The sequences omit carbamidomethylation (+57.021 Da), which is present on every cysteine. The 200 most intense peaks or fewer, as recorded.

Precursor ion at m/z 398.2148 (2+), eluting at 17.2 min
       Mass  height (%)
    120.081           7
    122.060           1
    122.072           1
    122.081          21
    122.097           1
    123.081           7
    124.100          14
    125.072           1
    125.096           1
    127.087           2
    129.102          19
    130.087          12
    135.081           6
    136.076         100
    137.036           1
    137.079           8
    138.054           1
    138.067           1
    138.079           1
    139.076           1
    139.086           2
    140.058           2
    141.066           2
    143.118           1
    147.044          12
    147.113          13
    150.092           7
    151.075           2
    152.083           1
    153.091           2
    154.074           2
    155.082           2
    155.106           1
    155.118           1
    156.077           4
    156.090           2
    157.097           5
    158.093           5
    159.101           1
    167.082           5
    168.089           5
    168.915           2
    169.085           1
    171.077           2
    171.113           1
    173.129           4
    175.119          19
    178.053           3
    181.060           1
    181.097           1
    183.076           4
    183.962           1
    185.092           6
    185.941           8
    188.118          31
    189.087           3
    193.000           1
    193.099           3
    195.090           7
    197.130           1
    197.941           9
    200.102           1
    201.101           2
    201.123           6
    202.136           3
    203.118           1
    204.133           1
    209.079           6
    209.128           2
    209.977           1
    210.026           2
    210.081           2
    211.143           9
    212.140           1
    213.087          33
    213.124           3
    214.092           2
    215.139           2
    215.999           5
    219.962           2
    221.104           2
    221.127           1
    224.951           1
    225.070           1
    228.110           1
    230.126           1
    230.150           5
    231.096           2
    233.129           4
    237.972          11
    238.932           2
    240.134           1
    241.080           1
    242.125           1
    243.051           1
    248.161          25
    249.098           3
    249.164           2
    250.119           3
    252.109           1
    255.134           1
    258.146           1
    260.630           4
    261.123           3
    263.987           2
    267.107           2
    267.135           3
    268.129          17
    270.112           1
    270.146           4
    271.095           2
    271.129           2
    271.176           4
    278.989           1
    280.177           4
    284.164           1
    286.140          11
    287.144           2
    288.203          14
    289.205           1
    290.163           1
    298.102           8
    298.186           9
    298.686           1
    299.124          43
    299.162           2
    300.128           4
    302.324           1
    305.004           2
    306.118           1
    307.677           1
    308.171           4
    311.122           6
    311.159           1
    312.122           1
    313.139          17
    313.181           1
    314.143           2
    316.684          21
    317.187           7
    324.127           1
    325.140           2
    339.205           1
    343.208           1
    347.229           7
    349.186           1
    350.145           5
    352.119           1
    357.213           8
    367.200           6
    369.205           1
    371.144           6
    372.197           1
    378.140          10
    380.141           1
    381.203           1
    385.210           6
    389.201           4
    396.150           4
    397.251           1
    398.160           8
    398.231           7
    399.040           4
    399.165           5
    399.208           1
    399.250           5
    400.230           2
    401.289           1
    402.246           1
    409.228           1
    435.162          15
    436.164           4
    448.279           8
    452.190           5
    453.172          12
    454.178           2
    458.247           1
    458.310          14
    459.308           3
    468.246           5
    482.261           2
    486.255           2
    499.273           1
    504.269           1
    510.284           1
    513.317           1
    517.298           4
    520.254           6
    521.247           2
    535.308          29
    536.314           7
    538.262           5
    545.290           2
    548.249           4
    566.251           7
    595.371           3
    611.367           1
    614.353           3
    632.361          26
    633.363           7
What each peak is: 129.102 y1-H2O, 130.087 y1-NH3, 136.076 imm Y, 137.079 imm Y isotope, 147.113 y1, 230.150 y2-H2O, 233.129 a2, 248.161 y2, 249.164 y2 isotope, 261.123 b2, 268.129 internal PST-H2O, 286.140 internal PST, 287.144 internal PST isotope, 307.677 y6-H2O^2, 308.171 y6-NH3^2, 316.684 y6^2, 317.187 y6^2 isotope, 347.229 y3, 385.210 internal PSTV, 389.201 internal STVT, 448.279 y4, 486.255 internal PSTVT, 517.298 y5-H2O, 535.308 y5, 536.314 y5 isotope, 614.353 y6-H2O, 632.361 y6, 633.363 y6 isotope
Hits:
1. YPSTVTK (99%)
Elemental formula: C36H58N8O12 | Precursor error: -3.0 ppm | Matched intensity: 34% | Precursor neutral mass: 794.415 Da | Specificity: one end was not made by the enzyme

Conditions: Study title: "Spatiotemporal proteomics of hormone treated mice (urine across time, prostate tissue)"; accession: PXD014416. The sample was sourced from Mus musculus. Experimental condition: material: urine; treatment: untreated (before hormone pellet); time: 0 weeks. The protein sample was treated with trypsin for digestion. Instrument: Q Exactive (fragmentation by HCD).